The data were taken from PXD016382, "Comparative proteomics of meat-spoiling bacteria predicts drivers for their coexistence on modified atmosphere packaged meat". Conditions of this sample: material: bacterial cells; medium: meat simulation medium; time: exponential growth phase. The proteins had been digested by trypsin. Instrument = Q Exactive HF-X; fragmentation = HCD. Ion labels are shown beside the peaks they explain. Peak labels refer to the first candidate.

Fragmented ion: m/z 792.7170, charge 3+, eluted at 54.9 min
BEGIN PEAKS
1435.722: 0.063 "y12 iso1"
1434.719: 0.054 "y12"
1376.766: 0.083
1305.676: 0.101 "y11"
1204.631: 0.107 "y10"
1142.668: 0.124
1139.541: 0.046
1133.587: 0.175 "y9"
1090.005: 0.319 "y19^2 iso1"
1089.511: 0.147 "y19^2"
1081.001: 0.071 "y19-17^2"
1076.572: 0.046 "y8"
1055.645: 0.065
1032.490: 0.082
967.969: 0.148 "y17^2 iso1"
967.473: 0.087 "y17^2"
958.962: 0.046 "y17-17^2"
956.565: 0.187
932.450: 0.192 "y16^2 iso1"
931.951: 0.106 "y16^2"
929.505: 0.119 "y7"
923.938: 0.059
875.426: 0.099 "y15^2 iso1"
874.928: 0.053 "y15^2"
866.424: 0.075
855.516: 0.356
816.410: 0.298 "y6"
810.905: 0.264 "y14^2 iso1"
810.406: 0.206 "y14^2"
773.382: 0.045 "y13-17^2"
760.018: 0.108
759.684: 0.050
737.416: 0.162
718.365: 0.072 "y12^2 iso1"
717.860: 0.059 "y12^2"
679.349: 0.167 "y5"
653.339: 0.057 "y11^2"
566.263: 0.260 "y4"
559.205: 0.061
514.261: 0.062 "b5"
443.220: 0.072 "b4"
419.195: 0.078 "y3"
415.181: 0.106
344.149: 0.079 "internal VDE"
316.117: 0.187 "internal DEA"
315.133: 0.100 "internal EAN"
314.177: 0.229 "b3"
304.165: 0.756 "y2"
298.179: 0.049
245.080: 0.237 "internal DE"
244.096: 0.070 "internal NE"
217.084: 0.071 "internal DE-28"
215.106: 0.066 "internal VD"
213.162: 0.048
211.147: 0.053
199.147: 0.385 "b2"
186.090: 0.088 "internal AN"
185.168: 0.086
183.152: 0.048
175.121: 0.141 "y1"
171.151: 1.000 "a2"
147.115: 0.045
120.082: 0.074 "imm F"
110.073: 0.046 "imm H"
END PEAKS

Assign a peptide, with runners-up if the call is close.
VVDEANEGQETAGFIHIFDER (prob. 99%)

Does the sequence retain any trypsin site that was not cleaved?
No.

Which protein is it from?
Uncharacterized protein (KIJ12_00200, A0A9Q3SWE7, Leuconostoc gasicomitatum), residues 19 to 39; number of other genes with the same peptide: 1.

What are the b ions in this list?
b2, b3, b4 and b5.

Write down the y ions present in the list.
y1, y2, y3, y4, y5, y6, y7, y8, y9, y10, y11, y12, y14, y15, y16, y17 and y19.